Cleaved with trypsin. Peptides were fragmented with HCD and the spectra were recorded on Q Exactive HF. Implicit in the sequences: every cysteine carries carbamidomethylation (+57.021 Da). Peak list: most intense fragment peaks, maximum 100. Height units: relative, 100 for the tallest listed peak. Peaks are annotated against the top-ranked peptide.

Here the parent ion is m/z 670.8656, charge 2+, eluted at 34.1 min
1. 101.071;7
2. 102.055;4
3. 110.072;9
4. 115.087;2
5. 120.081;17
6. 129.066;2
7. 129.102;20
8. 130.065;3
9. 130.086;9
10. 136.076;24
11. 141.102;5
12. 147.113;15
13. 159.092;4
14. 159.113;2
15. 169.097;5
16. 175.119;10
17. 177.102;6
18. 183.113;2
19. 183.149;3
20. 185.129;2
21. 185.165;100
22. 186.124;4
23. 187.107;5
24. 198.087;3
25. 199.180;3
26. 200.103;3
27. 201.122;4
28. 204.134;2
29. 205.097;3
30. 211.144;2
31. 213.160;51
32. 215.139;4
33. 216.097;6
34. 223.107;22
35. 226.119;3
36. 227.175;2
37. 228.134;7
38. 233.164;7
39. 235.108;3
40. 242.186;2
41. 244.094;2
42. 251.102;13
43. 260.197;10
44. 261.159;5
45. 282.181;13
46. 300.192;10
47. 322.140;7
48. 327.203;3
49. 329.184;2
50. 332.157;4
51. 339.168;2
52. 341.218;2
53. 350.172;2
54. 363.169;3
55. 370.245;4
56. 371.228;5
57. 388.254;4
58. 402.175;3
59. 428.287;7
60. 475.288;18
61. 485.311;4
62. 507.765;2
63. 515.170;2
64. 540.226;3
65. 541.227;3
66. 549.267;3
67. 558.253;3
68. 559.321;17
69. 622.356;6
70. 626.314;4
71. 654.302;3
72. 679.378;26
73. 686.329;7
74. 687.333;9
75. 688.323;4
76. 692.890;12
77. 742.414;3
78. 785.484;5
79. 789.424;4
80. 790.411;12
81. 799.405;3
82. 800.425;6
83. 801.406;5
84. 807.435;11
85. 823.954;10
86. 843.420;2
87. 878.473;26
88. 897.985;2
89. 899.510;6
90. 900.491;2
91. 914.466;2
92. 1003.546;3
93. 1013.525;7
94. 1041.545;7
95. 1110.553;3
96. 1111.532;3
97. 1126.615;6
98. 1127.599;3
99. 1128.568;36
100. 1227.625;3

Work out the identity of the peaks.
- 147.113: y1 +K
- 260.197: y2 +L
- 388.254: y3 +Q
- 475.288: y4 +S
- 622.356: y5 +F
- 679.378: y6 +G
- 807.435: y7 +Q
- 878.473: y8 +A
- 1041.545: y9 +Y
- 1128.568: y10 +S
- 1227.625: y11 +V
- 213.160: b2 +IV
- 300.192: b3 +S
- 129.102: y1-18
- 130.086: y1-17
- 242.186: y2-18
- 370.245: y3-18
- 371.228: y3-17
- 789.424: y7-18
- 790.411: y7-17
- 1110.553: y10-18
- 1111.532: y10-17
- 282.181: b3-18
- 185.165: a2
- 159.113: internal-VS-28
- 169.097: internal-VS-18
- 177.102: internal-GF-28
- 187.107: internal-VS
- 198.087: internal-SQ-18
- 200.103: internal-AQ
- 205.097: internal-GF
- 216.097: internal-SQ
- 223.107: internal-SY-28
- 235.108: internal-YA
- 251.102: internal-SY
- 322.140: internal-SYA
- 329.184: internal-SQL
- 332.157: internal-VSY-18
- 350.172: internal-VSY
- 101.071: imm. Q
- 120.081: imm. F
- 136.076: imm. Y

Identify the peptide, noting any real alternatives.
IVSYAQGFSQLK
Conf.: confident, 99%
Close rivals: nothing close